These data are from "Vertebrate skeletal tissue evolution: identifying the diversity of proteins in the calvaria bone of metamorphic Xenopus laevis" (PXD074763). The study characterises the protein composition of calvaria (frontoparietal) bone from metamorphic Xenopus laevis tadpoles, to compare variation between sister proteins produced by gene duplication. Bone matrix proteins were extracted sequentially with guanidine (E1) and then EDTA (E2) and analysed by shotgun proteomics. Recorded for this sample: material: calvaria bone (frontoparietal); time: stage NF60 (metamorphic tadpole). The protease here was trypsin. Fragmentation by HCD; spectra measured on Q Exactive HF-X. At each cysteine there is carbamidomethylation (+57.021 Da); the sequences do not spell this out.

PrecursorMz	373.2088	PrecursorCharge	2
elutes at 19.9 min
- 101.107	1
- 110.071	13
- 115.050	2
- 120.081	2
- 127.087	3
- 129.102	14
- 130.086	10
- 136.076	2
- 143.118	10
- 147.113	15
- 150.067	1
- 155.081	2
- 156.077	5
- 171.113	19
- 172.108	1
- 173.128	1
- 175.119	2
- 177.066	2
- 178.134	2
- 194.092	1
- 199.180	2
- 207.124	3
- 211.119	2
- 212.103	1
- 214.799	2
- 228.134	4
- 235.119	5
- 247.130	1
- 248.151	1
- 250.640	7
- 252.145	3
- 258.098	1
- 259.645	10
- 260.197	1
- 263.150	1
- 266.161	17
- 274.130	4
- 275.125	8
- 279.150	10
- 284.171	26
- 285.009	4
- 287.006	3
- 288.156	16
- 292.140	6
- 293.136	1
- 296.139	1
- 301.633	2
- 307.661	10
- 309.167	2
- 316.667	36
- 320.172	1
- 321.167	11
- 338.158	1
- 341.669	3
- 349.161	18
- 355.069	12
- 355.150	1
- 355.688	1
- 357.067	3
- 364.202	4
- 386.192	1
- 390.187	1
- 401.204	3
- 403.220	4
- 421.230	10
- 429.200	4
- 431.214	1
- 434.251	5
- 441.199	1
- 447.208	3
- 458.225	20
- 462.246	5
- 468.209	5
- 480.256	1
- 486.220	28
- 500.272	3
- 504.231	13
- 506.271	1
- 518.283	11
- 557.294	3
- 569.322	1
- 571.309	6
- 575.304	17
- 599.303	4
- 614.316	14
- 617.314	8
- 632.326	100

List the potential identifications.
LGGPHHK (prob. 99%)

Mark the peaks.
imm. K 101.107
imm. H 110.071
int(GG) 115.050
int(GP-CO) 127.087
y1-H2O 129.102
y1-NH3 130.086
a2 143.118
y1 147.113
int(GP) 155.081
b2 171.113
int(PH-CO) 207.124
int(GGP) 212.103
b3 228.134
int(PH) 235.119
int(HH-CO) 247.130
y4++ 259.645
y2-H2O 266.161
int(HH) 275.125
y2 284.171
y5++ 288.156
int(GPH) 292.140
y6++ 316.667
int(GGPH) 349.161
parent-H2O++ 364.202
y3-H2O 403.220
y3 421.230
int(GPHH) 429.200
a5 434.251
b5 462.246
y4-H2O 500.272
y4 518.283
a6 571.309
y5 575.304
b6 599.303
y6 632.326

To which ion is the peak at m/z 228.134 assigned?
The ion at m/z 228.134 is b3, corresponding to the first 3 residues (LGG), charge 1+.

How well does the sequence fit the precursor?
That is an error of -0.1 ppm, since the calculated m/z is 373.2088.